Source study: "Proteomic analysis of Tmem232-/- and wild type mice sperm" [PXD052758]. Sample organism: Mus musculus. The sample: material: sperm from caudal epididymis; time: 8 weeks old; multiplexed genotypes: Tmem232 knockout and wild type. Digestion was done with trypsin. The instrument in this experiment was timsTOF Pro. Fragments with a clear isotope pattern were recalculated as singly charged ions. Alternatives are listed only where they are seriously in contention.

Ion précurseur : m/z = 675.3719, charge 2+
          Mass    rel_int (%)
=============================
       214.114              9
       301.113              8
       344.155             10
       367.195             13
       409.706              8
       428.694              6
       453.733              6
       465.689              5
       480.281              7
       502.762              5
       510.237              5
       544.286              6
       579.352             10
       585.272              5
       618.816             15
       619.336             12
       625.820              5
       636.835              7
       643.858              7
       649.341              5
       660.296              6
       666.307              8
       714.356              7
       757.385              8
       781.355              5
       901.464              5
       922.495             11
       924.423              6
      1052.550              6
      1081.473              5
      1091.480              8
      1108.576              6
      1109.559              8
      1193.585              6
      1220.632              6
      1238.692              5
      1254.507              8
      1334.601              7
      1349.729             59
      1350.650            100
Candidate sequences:
#1 LKGESQQVLGYK	0.90
Mods: none
Precursor mass error: -4.3 ppm
Bonds covered: 5 of 11
Interpreted peaks: {"367.20": "y(3)", "480.28": "y(4)", "579.35": "y(5)", "922.50": "y(8)", "1108.58": "y(10)"}